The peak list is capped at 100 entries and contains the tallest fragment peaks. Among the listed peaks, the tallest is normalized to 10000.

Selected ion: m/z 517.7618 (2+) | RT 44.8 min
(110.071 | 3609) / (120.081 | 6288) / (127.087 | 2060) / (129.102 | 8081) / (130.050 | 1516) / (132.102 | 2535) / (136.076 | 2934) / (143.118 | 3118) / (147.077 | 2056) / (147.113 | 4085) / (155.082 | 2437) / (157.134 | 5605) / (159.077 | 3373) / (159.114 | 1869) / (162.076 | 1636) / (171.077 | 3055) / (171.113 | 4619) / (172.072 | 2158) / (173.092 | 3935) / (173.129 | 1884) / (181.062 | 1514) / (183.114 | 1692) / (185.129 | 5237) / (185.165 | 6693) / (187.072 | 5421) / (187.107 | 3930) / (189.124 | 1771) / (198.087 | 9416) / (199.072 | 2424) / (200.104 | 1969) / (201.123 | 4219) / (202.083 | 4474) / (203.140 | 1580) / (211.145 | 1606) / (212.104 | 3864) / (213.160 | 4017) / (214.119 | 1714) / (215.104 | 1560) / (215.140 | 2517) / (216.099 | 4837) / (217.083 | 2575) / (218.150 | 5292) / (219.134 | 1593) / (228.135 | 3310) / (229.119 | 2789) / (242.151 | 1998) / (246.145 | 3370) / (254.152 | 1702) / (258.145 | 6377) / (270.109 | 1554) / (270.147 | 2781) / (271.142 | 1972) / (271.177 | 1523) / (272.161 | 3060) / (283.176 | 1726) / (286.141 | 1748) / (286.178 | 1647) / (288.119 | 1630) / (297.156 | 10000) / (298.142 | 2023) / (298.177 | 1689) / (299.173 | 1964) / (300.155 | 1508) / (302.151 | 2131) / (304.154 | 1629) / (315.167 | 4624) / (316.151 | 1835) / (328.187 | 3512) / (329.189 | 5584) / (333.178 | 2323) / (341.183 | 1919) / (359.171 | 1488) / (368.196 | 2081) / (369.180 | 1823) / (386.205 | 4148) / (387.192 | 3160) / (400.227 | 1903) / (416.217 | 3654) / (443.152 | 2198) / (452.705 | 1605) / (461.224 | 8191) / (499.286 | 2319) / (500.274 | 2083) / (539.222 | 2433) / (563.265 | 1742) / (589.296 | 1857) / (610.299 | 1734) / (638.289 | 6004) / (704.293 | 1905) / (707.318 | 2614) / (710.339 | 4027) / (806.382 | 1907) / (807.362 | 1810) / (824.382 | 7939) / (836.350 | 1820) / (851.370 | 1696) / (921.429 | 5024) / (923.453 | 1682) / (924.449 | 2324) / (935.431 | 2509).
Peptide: IPNFETDAK
Est. probability: 99%
PTMs: none
Elemental formula: C46H71N11O16
Monoisotopic mass: 1033.5080 Da
Precursor error: +1.0 ppm
Explained intensity: 26%
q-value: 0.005
Precursor neutral mass: 1033.509 Da
Termini: one end was not made by the enzyme
Matched peaks:
  120.081 immonium F
  129.102 y_1-H2O
  147.113 y_1
  201.123 y_2-NH3
  211.145 b_2
  218.150 y_2
  270.109 internal TDA-H2O
  288.119 internal TDA
  315.167 y_3-H2O
  316.151 y_3-NH3
  333.178 y_3
  359.171 internal PNF
  416.217 y_4-H2O
  452.705 y_8-NH3++
  461.224 y_8++
  563.265 y_5
  704.293 internal PNFETD
  710.339 y_6
  807.362 y_7-NH3
  824.382 y_7
  921.429 y_8

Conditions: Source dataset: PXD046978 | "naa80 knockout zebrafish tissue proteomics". The sample was prepared from Danio rerio. Zebrafish carrying CRISPR knockout alleles of naa80, the actin N-terminal acetyltransferase, were used to test whether Naa80 acetylates actins in vivo. Skeletal muscle, heart and gut from wild-type, heterozygous and homozygous (two allele) adult fish were analysed by shotgun proteomics to read actin N-terminal acetylation status. Experimental condition: material: gut; genotype: wild type. Protein cleavage by trypsin. Precursors were fragmented using HCD; instrument: Orbitrap Exploris 480.